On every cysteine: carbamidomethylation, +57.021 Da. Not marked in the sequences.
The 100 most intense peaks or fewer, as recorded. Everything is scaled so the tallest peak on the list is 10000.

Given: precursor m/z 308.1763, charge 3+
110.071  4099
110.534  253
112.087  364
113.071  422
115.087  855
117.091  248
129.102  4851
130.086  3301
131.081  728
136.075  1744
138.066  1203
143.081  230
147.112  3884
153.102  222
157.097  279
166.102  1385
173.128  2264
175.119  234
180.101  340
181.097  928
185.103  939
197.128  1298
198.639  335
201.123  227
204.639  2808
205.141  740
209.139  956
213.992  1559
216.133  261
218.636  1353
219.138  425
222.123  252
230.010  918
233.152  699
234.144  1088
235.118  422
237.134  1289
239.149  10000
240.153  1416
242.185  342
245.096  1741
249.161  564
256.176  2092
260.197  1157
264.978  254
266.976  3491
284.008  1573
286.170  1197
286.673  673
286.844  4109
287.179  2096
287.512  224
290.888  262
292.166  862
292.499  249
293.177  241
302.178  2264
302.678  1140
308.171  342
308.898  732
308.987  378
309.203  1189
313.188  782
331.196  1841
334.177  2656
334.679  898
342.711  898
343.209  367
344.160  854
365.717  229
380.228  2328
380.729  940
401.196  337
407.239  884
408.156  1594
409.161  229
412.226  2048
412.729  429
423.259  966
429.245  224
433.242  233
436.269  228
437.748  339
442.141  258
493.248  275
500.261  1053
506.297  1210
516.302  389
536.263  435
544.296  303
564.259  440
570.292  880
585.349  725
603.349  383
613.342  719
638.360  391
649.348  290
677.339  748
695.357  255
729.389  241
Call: VRPM(+15.99)YLK
Estimated confidence: 99%
PTMs: oxidation on M4 | Elemental formula: C42H71N11O10S | Intensity explained: 50% | Bond coverage: 6 of 6 | Source protein: Protein KRI1 homolog (KRI1, Q8N9T8) | Observed mass: 921.507 Da | Order not fixed by the main ion series: none
Peak assignments:
imm. R-NH3 112.09
y_1-H2O 129.10
y_1-NH3 130.09
imm. Y 136.08
y_1 147.11
b_2-NH3 239.15
b_2-NH3 iso1 240.15
y_2-H2O 242.19
b_2 256.18
y_2 260.20
precursor-CH4SO³⁺ 286.84
precursor-CH4SO³⁺ iso1 287.18
precursor-CH4SO³⁺ iso2 287.51
y_5-CH4SO²⁺ 302.18
y_5-CH4SO²⁺ iso1 302.68
y_5²⁺ 334.18
y_5²⁺ iso1 334.68
y_6-CH4SO²⁺ 380.23
y_6-CH4SO²⁺ iso1 380.73
internal RPM(+15.99) 401.20
internal PM(+15.99)Y 408.16
internal PM(+15.99)Y iso1 409.16
y_6²⁺ 412.23
y_6²⁺ iso1 412.73
y_3 423.26
b_4 500.26
y_4-CH4SO 506.30
internal RPM(+15.99)Y 564.26
y_4 570.29
y_5-CH4SO 603.35

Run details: Sampled organism(s): Homo sapiens. Protease: trypsin. Fragmentation by HCD.